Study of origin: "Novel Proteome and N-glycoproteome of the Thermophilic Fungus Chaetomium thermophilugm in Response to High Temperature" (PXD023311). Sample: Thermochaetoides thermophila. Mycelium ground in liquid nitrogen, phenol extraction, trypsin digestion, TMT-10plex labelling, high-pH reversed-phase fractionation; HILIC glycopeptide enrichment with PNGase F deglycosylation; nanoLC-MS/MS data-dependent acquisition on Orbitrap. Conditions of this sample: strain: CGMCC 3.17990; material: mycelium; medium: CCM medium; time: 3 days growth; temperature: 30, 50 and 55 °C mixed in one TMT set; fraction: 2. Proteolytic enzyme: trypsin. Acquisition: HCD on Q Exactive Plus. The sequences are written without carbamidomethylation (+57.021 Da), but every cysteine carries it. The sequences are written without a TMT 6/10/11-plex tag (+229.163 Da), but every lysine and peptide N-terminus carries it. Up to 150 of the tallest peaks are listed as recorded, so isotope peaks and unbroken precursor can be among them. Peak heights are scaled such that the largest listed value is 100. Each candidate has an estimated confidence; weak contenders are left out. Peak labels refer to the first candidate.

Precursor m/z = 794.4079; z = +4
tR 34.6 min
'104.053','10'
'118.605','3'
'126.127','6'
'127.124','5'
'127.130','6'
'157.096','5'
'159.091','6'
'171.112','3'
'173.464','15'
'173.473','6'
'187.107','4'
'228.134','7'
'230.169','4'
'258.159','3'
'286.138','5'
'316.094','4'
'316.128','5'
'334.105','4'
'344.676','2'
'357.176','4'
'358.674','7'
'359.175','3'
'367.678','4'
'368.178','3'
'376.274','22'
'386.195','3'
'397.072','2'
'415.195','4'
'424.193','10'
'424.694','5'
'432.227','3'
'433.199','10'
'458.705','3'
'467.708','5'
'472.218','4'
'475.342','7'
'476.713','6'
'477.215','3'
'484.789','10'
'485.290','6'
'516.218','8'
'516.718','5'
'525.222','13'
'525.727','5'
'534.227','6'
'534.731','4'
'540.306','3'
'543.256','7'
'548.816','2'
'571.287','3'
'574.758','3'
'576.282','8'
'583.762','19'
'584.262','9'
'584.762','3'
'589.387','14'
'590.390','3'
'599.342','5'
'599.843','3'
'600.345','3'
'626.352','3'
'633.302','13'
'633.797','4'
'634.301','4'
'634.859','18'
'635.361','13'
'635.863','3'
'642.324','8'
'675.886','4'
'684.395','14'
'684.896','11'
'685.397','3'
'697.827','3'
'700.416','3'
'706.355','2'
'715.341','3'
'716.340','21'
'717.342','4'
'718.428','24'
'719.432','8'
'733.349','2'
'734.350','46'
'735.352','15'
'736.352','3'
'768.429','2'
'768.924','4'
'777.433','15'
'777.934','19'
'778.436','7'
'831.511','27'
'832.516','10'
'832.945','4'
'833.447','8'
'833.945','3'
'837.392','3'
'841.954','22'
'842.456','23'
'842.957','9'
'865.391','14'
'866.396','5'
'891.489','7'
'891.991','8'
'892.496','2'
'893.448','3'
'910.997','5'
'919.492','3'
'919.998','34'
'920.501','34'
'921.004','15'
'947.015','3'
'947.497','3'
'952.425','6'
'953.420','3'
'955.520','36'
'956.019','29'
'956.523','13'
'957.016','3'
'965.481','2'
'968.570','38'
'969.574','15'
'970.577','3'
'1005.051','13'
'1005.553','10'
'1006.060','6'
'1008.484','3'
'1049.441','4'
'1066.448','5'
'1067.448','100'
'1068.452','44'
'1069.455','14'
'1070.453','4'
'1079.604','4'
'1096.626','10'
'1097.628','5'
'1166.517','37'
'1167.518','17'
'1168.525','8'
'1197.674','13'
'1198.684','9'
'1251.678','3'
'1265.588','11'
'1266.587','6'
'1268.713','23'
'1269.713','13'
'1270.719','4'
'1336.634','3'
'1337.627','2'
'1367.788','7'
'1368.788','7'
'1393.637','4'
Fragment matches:
| m/z | ion |
|---|---|
| 1067.448 | b(9) |
| 734.350 | b(6) |
| 1068.452 | b(9) M+1 |
| 968.570 | y(6) |
| 1166.517 | b(10) |
| 955.520 | y(15)++ |
| 920.501 | y(14)++ M+1 |
| 919.998 | y(14)++ |
| 956.019 | y(15)++ M+1 |
| 831.511 | y(5) |
| 718.428 | y(4) |
| 842.456 | y(12)++ M+1 |
| 1268.713 | y(9) |
| 376.274 | y(1) |
| 841.954 | y(12)++ |
| 716.340 | b(6)-H2O |
| 777.934 | y(11)++ M+1 |
| 634.859 | y(9)++ |
| 1167.518 | b(10) M+1 |
| 735.352 | b(6) M+1 |
| 921.004 | y(14)++ M+2 |
| 969.574 | y(6) M+1 |
| 777.433 | y(11)++ |
| 1069.455 | b(9) M+2 |
| 684.395 | y(10)++ |
| 589.387 | y(3) |
| 865.391 | b(7) |
| 1005.051 | y(16)++ |
| 635.361 | y(9)++ M+1 |
| 1197.674 | y(8) |
| 956.523 | y(15)++ M+2 |
| 1269.713 | y(9) M+1 |
| 633.302 | b(5) |
| 684.896 | y(10)++ M+1 |
| 1265.588 | b(11) |
| 104.053 | imm. M |
| 832.516 | y(5) M+1 |
| 1096.626 | y(7) |
| 484.789 | y(6)++ |
| 1005.553 | y(16)++ M+1 |
| 1198.684 | y(8) M+1 |
| 842.957 | y(12)++ M+2 |
| 1168.525 | b(10) M+2 |
| 576.282 | b(4) |
| 891.991 | y(13)++ M+1 |
| 719.432 | y(4) M+1 |
| 833.447 | y(12)-NH3++ |
| 891.489 | y(13)++ |
| 778.436 | y(11)++ M+2 |
| 475.342 | y(2) |
| 1367.788 | y(10) |
| 228.134 | int. VAG |
| 1368.788 | y(10) M+1 |
| 952.425 | b(8) |
| 127.130 | tag reporter |
| 1006.060 | y(16)++ M+2 |
| 126.127 | tag reporter |
| 485.290 | y(6)++ M+1 |
| 1266.587 | b(11) M+1 |
| 159.091 | imm. W |
| 127.124 | tag reporter |
| 599.342 | y(8)++ |
| 866.396 | b(7) M+1 |
| 1097.628 | y(7) M+1 |
| 910.997 | y(14)-H2O++ |
| 316.128 | int. EW |
| 286.138 | int. GVE |
| 157.096 | int. GV |
| 832.945 | y(12)-H2O++ |
| 415.195 | int. VEW |
| 1393.637 | b(13) |
| 1049.441 | b(9)-H2O |
| 334.105 | int. MSD |
| 357.176 | int. LEN |
| 1079.604 | y(7)-NH3 |
| 717.342 | b(6)-H2O M+1 |
| 675.886 | y(10)-NH3++ |
| 316.094 | int. MSD-H2O |
| 768.924 | y(11)-NH3++ |
| 634.301 | b(5) M+1 |
| 1070.453 | b(9) M+3 |
| 472.218 | b(3)-NH3 |
| 230.169 | cleaved tag |
| 1270.719 | y(9) M+2 |
| 590.390 | y(3) M+1 |
| 635.863 | y(9)++ M+2 |
| 833.945 | y(12)-NH3++ M+1 |
| 540.306 | y(7)-NH3++ |
| 1251.678 | y(9)-NH3 |
| 599.843 | y(8)++ M+1 |
| 626.352 | y(9)-NH3++ |
| 700.416 | y(4)-H2O |
| 685.397 | y(10)++ M+2 |
| 736.352 | b(6) M+2 |
| 171.112 | int. VA |
| 970.577 | y(6) M+2 |
| 432.227 | b(2) |
| 600.345 | y(8)++ M+2 |
| 953.420 | b(8) M+1 |
| 837.392 | a(7) |
| 706.355 | a(6) |
| 548.816 | y(7)++ |
| 892.496 | y(13)++ M+2 |
| 768.429 | y(11)-H2O++ |
First choice: SN(+0.98)GSGTMSDVVAGVEWVATQHLENVK
Match probability: 95%
Intensity explained: 83%
Bonds covered: 23 of 25
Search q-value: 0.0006
Measured neutral mass: 3173.602 Da
Residues whose order the peaks leave open: S1-N2, G3-S4